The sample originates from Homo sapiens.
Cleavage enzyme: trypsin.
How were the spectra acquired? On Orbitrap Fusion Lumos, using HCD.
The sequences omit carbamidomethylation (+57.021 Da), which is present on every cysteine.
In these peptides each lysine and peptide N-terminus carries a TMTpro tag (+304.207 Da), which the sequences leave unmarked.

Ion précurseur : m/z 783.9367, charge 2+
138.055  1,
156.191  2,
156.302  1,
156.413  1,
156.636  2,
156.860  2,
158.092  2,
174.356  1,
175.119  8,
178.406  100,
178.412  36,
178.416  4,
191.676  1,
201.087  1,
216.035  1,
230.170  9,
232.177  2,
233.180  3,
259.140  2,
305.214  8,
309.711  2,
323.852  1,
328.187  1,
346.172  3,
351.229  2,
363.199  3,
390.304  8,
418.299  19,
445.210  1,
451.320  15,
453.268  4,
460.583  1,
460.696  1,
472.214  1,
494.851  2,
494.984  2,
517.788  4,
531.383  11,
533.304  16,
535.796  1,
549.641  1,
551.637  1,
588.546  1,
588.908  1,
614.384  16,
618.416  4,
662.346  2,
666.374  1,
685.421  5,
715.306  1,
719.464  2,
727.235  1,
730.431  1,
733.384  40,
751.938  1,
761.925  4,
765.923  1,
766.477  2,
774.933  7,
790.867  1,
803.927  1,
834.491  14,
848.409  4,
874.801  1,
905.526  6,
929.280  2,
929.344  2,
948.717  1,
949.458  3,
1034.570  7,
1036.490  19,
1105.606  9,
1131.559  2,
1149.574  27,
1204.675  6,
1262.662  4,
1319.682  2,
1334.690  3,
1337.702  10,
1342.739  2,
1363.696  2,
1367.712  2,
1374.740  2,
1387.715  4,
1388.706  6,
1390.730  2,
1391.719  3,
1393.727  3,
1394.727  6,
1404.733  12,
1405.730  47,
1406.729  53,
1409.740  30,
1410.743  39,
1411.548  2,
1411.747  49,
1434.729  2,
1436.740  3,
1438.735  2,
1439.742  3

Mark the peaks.
158.092: y1-NH3 | 175.119: y1 | 259.140: y2-NH3 | 305.214: cleaved tag | 346.172: y3-NH3 | 363.199: y3 | 390.304: a1 | 418.299: b1 | 531.383: b2 | 533.304: y5 | 618.416: b3 | 662.346: y6 | 719.464: b4 | 733.384: y7 | 774.933: parent-H2O²⁺ | 834.491: b5 | 848.409: y8 | 905.526: b6 | 949.458: y9 | 1034.570: b7 | 1036.490: y10 | 1105.606: b8 | 1131.559: y11-H2O | 1149.574: y11 | 1204.675: b9 | 1374.740: b11-H2O

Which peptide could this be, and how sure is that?
LLSTDAEAVSTR 0.99

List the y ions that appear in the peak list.
y1, y3, y5, y6, y7, y8, y9, y10 and y11.